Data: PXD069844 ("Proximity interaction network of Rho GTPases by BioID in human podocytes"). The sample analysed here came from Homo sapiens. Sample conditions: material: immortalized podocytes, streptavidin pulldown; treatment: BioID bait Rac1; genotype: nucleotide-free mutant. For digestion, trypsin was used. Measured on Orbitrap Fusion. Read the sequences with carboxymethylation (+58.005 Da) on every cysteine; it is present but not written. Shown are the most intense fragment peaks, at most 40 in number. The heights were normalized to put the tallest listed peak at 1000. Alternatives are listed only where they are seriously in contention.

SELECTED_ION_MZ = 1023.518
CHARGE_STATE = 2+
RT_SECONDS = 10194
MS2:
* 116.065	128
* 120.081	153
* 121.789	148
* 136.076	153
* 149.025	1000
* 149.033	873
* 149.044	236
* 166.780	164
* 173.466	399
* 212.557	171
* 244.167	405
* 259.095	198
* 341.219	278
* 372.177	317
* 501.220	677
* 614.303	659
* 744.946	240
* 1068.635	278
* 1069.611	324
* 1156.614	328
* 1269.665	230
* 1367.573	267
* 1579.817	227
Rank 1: [+27.9949]-TLEELYLDANQIEELPK
Reliability: possible
Matched peaks: 136.076 [imm(Y)], 244.167 [y2], 372.177 [b3], 501.220 [b4], 614.303 [b5], 1269.665 [y11]